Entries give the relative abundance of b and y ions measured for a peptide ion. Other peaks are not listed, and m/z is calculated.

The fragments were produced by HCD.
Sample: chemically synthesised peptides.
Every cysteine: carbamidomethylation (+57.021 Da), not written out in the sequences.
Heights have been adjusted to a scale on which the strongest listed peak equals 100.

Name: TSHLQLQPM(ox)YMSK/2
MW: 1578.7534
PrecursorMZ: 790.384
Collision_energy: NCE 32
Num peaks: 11
147.113 46 y1
234.145 41 y2
326.146 99 b3
439.230 33 b4
567.289 29 b5
680.373 34 b6
696.344 28 y11^2+
772.337 100 y6
808.431 50 b7
1013.479 18 y8
1254.622 19 y10

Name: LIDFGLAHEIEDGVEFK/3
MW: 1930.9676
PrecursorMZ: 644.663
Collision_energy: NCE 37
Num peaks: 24
147.113 58 y1
227.175 40 b2
294.181 100 y2
342.202 20 b3
423.224 30 y3
522.292 4 y4
546.292 3 b5
579.314 43 y5
601.788 37 y10^2+
637.307 12 y11^2+
693.849 4 y12^2+
694.341 19 y6
722.359 12 y13^2+
795.894 11 y14^2+
823.383 23 y7
853.407 13 y15^2+
867.472 1 b8
909.949 2 y16^2+
936.467 29 y8
996.515 3 b9
1065.510 29 y9
1202.569 24 y10
1273.606 15 y11
1443.711 2 y13

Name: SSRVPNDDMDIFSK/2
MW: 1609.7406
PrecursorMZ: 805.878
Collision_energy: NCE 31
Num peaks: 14
147.113 22 y1
234.145 51 y2
331.172 13 b3
381.213 33 y3
430.241 14 b4
494.297 18 y4
559.233 20 b10^2+
740.365 7 y6
756.363 23 b7
855.392 5 y7
871.390 27 b8
1117.458 100 b10
1230.542 32 b11
1377.610 14 b12